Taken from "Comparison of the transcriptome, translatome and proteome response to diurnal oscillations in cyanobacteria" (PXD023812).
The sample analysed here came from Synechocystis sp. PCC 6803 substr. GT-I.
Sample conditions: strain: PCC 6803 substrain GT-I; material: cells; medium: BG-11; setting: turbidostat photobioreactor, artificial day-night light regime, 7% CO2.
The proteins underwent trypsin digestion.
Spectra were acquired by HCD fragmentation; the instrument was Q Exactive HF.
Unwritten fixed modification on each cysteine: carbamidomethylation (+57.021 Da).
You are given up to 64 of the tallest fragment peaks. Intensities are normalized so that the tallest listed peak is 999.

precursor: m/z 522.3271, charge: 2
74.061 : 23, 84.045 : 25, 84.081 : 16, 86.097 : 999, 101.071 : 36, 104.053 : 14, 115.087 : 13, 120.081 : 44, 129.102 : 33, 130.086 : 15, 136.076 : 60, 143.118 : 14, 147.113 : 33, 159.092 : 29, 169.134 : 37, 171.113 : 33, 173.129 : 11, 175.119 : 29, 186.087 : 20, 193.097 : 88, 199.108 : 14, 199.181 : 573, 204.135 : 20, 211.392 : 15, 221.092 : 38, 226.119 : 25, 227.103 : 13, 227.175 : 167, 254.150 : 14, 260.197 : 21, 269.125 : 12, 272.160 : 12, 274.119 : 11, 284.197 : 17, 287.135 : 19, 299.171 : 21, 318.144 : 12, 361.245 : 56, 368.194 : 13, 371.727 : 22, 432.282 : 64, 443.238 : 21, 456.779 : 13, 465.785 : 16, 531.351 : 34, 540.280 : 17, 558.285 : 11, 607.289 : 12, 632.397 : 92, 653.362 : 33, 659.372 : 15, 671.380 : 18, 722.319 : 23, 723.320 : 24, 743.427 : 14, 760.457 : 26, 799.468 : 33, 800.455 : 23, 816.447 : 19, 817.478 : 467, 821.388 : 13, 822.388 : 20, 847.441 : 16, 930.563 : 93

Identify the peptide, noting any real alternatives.
ILGQTVATLK - 0.99

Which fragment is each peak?
74.061 Imm-T | 84.045 Imm-Q-NH3 | 84.081 Imm-K-NH3 | 86.097 Imm-L/I | 101.071 Imm-Q | 129.102 y1-H2O | 130.086 y1-NH3 | 143.118 LG-CO internal | 147.113 y1 | 171.113 LG internal | 186.087 GQ internal | 199.181 a2 | 227.175 b2 | 254.150 TVA-H2O internal | 260.197 y2 | 269.125 GQT-H2O internal | 272.160 TVA internal | 284.197 b3 | 287.135 GQT internal | 299.171 LGQ internal | 361.245 y3 | 371.727 y7-H2O²⁺ | 432.282 y4 | 456.779 y9-H2O²⁺ | 465.785 y9²⁺ | 531.351 y5 | 632.397 y6 | 743.427 y7-NH3 | 760.457 y7 | 799.468 y8-H2O | 800.455 y8-NH3 | 817.478 y8 | 930.563 y9

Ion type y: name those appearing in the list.
y1, y2, y3, y4, y5, y6, y7, y8 and y9.